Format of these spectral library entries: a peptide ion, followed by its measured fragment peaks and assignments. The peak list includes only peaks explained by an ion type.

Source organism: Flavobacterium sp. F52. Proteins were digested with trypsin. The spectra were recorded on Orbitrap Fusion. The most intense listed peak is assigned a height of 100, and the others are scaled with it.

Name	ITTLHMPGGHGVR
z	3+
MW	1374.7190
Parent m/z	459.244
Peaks
234.6374 = 4% = y4²⁺
269.1066 = 3% = internal HM
298.1733 = 3% = b3-H2O
331.2083 = 4% = y3
340.1862 = 10% = y7²⁺
349.1888 = 3% = b6²⁺
352.1953 = 8% = internal TLH
354.1838 = 2% = y10³⁺
387.8719 = 7% = y11³⁺
417.2266 = 2% = b8-H2O²⁺
421.5500 = 13% = y12³⁺
453.2432 = 13% = parent-H2O³⁺
468.2657 = 1% = y4
474.2351 = 24% = y9²⁺
483.2360 = 6% = internal TLHM
523.2624 = 2% = b10²⁺
530.7775 = 7% = y10²⁺
566.3289 = 7% = b5
572.2892 = 3% = y11-H2O²⁺
572.7872 = 3% = y11-NH3²⁺
581.2993 = 40% = y11²⁺
623.3178 = 5% = y12-NH3²⁺
631.8229 = 76% = y12²⁺
662.3363 = 2% = y7-NH3
679.3594 = 100% = y7
810.3971 = 30% = y8
908.4599 = 2% = b9
947.4576 = 4% = y9
//
Confidence: near certain, 99%

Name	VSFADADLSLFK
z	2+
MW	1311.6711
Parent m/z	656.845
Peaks
294.1840 = 4% = y2
300.1548 = 4% = internal ADL
316.1647 = 26% = b3-H2O
334.1402 = 6% = internal FAD
334.1748 = 9% = b3
373.1346 = 3% = internal ADAD
377.2187 = 5% = a4
405.1752 = 3% = internal FADA
405.2114 = 6% = b4
407.2647 = 11% = y3
415.1802 = 4% = internal DADL
490.2612 = 4% = y9²⁺
494.2955 = 18% = y4
520.2391 = 4% = b5
563.7897 = 18% = y10²⁺
591.2766 = 3% = b6
598.3011 = 9% = y11-H2O²⁺
607.3058 = 7% = y11²⁺
607.3788 = 20% = y5
647.8337 = 8% = parent-H2O²⁺
648.3259 = 7% = parent-NH3²⁺
648.3391 = 9% = parent-H2O²⁺ 13C
706.3057 = 2% = b7
722.4047 = 34% = y6
793.4437 = 49% = y7
908.4700 = 93% = y8
979.5075 = 100% = y9
1126.5721 = 32% = y10
1213.6088 = 23% = y11
//
Confidence: near certain, 98%

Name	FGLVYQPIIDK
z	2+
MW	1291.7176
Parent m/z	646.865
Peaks
205.0996 = 3% = b2
290.1816 = 4% = a3
318.1827 = 11% = b3
324.2293 = 3% = internal PII
375.2206 = 6% = y3
389.2537 = 7% = a4
391.1969 = 3% = internal VYQ
417.2483 = 14% = b4
439.2533 = 5% = internal PIID
488.3018 = 5% = y4
552.3141 = 4% = a5
580.3208 = 5% = b5
585.3570 = 73% = y5
637.8627 = 4% = parent-H2O²⁺
695.4042 = 8% = y6-H2O
696.3917 = 17% = y6-NH3
708.3706 = 7% = b6
713.4183 = 25% = y6
876.4796 = 100% = y7
975.5459 = 57% = y8
1088.6345 = 4% = y9
1145.6648 = 3% = y10
1146.6658 = 3% = y10 13C
//
Confidence: near certain, 99%